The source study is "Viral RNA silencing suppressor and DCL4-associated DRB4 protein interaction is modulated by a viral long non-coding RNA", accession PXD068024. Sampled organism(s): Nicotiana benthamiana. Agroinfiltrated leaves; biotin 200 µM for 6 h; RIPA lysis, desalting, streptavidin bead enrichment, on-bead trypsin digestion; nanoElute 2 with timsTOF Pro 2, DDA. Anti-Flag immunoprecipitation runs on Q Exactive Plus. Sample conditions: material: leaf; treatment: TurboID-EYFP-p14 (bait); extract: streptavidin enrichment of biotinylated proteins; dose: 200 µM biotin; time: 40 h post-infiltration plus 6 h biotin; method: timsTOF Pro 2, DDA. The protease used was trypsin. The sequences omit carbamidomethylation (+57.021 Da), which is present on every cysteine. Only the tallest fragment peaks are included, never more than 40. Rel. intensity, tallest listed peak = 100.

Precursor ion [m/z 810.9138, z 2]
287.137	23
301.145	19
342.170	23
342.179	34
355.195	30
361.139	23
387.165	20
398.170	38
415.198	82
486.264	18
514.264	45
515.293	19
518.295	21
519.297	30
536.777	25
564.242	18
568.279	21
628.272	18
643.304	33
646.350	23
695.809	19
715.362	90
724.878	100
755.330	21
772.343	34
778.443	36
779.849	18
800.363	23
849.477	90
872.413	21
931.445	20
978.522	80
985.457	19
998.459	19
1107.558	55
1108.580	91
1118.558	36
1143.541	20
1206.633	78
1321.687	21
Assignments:
y5	518.295
y7	778.443
y8	849.477
y9	978.522
y10	1107.558
y11	1206.633
y13(2+)	724.878
b3	301.145
b4	415.198
b5	514.264
b6	643.304
b7	772.343
b4-NH3	398.170
b7-NH3	755.330
a5	486.264
QNV internal	342.179
Leading candidate: TAQNVEEAFIQTAAK (high, 99%)
Formula: C70H113N19O25 | Monoisotopic mass: 1619.8155 Da | Mass error: -1.5 ppm | Bond coverage: 8 of 14 | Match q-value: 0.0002 | Precursor neutral mass: 1619.813 Da